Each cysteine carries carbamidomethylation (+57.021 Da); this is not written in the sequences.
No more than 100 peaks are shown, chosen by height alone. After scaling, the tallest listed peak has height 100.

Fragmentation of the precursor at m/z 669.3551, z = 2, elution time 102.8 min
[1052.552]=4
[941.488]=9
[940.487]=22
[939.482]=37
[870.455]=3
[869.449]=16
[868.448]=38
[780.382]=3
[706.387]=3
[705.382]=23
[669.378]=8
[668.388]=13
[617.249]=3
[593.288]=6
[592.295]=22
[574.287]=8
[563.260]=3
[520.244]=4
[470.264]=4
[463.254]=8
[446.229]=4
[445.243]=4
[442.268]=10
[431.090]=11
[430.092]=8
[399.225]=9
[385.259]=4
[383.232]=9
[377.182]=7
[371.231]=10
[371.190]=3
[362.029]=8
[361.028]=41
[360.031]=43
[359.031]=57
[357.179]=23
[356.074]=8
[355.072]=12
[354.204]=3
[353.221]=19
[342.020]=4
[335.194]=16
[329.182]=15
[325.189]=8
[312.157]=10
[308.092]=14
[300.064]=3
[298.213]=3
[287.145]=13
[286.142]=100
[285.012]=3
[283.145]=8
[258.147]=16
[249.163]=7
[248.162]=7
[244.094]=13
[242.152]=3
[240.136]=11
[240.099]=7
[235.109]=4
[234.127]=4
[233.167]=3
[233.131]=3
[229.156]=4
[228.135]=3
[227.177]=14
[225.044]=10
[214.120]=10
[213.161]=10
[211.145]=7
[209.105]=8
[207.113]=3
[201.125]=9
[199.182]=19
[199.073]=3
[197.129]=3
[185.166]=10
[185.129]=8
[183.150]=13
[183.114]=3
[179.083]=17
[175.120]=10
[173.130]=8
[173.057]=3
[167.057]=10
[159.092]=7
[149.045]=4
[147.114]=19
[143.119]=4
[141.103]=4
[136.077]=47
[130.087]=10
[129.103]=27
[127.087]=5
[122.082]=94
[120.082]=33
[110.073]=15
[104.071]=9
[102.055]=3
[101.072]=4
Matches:
1) GDLIAYLEQSTK - secure, 99%
Modified residues: none; Calculated monoisotopic mass: 1336.6874 Da; Precursor error: +6.1 ppm; Explained intensity: 39%; Precursor neutral mass: 1336.696 Da; Residues whose order the peaks leave open: G1-D2
Explained peaks:
m/z 101.072: imm(Q)
m/z 102.055: imm(E)
m/z 129.103: y1-H2O
m/z 130.087: y1-NH3
m/z 136.077: imm(Y)
m/z 147.114: y1
m/z 173.057: b2
m/z 248.162: y2
m/z 258.147: a3
m/z 286.142: b3
m/z 287.145: b3 13C
m/z 298.213: int. LIA
m/z 335.194: y3
m/z 371.231: a4
m/z 399.225: b4
m/z 442.268: a5
m/z 445.243: y4-H2O
m/z 446.229: y4-NH3
m/z 463.254: y4
m/z 470.264: b5
m/z 574.287: y5-H2O
m/z 592.295: y5
m/z 705.382: y6
m/z 706.387: y6 13C
m/z 868.448: y7
m/z 869.449: y7 13C
m/z 870.455: y7 13C2
m/z 939.482: y8
m/z 940.487: y8 13C
m/z 941.488: y8 13C2

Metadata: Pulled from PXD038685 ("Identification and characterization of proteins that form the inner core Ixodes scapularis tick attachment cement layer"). Organisms in this study: Ixodes scapularis and Oryctolagus cuniculus. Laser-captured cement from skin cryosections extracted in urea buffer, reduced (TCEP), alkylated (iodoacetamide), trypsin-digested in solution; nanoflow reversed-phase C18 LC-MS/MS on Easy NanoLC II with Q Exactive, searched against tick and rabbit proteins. Conditions of this sample: extract: urea protein extract, trypsin digest. The digest was prepared with trypsin. Acquisition was done on Q Exactive HF.